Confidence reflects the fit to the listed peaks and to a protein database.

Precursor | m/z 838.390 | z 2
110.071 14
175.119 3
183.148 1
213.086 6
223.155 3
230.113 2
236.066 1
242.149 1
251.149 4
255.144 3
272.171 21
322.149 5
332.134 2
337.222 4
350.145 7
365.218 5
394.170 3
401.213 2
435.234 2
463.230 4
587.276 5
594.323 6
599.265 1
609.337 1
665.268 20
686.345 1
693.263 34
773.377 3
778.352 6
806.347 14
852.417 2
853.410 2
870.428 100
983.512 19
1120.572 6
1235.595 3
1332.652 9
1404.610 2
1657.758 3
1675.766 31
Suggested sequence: C[Pyro-carbamidomethyl]SLPDHLPSVGEEPR [0.70]; something unlisted [0.30]
Explained peaks: 110.07 -> Imm-H, 175.12 -> y1, 213.09 -> int PD, 223.16 -> int HL-CO, 251.15 -> int HL, 255.14 -> y2-NH3, 272.17 -> y2, 350.15 -> int PDH, 401.21 -> y3, 435.23 -> int HLPS, 463.23 -> int LPDH, 587.28 -> y5, 599.27 -> int PSVGEE, 665.27 -> a6, 686.35 -> y6, 693.26 -> b6, 773.38 -> y7, 778.35 -> a7, 806.35 -> b7, 852.42 -> y8-H2O, 853.41 -> y8-NH3, 870.43 -> y8, 983.51 -> y9, 1120.57 -> y10, 1235.60 -> y11, 1332.65 -> y12, 1404.61 -> b13, 1675.77 -> precursor

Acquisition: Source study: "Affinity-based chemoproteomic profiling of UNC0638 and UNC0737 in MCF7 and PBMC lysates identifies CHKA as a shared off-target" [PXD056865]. The biological source of the sample is Homo sapiens. Sample details: strain: peripheral blood mononuclear cells; material: whole cell lysate; extract: affinity pull-down on immobilised UNC0965 (biotinylated UNC0638). Protease: trypsin. Spectra from Q Exactive. These are deconvoluted peaks, so an ion of higher charge, the precursor included, can appear at its 1+ m/z.